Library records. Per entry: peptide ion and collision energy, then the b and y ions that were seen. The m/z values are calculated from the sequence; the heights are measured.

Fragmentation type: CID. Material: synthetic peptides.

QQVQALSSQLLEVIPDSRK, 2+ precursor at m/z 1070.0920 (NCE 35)
> 303.214; 1 = y2+
> 356.193; 2 = b3+
> 390.246; 46 = y3+
> 484.251; 1 = b4+
> 505.273; 2 = y4+
> 555.289; 2 = b5+
> 585.348; 4 = y10++
> 602.326; 100 = y5+
> 649.377; 1 = y11++
> 668.373; 4 = b6+
> 715.410; 44 = y6+
> 736.409; 1 = y13++
> 755.405; 2 = b7+
> 792.951; 2 = y14++
> 814.478; 26 = y7+
> 828.470; 4 = y15++
> 842.437; 3 = b8+
> 892.499; 6 = y16++
> 942.033; 18 = y17++
> 943.521; 26 = y8+
> 970.495; 4 = b9+
> 997.039; 16 = b18++
> 1006.063; 4 = y18++
> 1056.605; 13 = y9+
> 1083.579; 4 = b10+
> 1169.689; 13 = y10+
> 1196.663; 6 = b11+
> 1297.747; 8 = y11+
> 1325.706; 8 = b12+
> 1384.779; 13 = y12+
> 1424.774; 17 = b13+
> 1471.812; 29 = y13+
> 1537.858; 20 = b14+
> 1584.896; 9 = y14+
> 1634.911; 1 = b15+
> 1655.933; 8 = y15+
> 1749.938; 4 = b16+
> 1783.991; 4 = y16+
> 1836.970; 1 = b17+
> 1883.060; 2 = y17+
> 1993.071; 1 = b18+

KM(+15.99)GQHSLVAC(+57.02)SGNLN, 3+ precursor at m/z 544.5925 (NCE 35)
> 167.083; 1 = b3++
> 231.112; 1 = b4++
> 246.145; 4 = y2+
> 276.138; 1 = b2+
> 299.642; 1 = b5++
> 333.159; 1 = b3+
> 343.158; 2 = b6++
> 360.188; 1 = y3+
> 399.700; 4 = b7++
> 417.209; 2 = y4+
> 461.218; 1 = b4+
> 484.753; 8 = b9++
> 504.241; 3 = y5+
> 564.768; 9 = b10++
> 586.280; 1 = y11++
> 598.277; 1 = b5+
> 608.284; 5 = b11++
> 636.795; 7 = b12++
> 650.309; 1 = y12++
> 664.272; 2 = y6+
> 678.820; 1 = y13++
> 685.309; 3 = b6+
> 693.816; 42 = b13++
> 735.309; 3 = y7+
> 750.358; 100 = b14++
> 798.393; 1 = b7+
> 834.377; 1 = y8+
> 897.461; 1 = b8+
> 947.461; 1 = y9+
> 968.498; 1 = b9+
> 1034.494; 1 = y10+
> 1128.529; 1 = b10+
> 1171.552; 1 = y11+
> 1215.561; 1 = b11+
> 1272.582; 1 = b12+

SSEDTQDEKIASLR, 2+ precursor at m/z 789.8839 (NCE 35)
> 288.203; 7 = y2+
> 304.114; 1 = b3+
> 375.235; 32 = y3+
> 408.751; 1 = y7++
> 419.141; 9 = b4+
> 446.272; 94 = y4+
> 466.264; 5 = y8++
> 520.189; 17 = b5+
> 530.293; 8 = y9++
> 559.356; 74 = y5+
> 567.251; 1 = b10++
> 580.817; 84 = y10++
> 638.331; 71 = y11++
> 646.286; 1 = b12++
> 648.247; 9 = b6+
> 687.451; 68 = y6+
> 702.828; 53 = b13++
> 702.852; 53 = y12++
> 746.368; 52 = y13++
> 763.274; 39 = b7+
> 816.494; 100 = y7+
> 892.317; 14 = b8+
> 931.521; 84 = y8+
> 1020.412; 11 = b9+
> 1059.579; 42 = y9+
> 1133.496; 43 = b10+
> 1160.627; 29 = y10+
> 1204.533; 23 = b11+
> 1275.654; 13 = y11+
> 1291.565; 4 = b12+
> 1404.649; 9 = b13+
> 1404.697; 9 = y12+
> 1491.729; 1 = y13+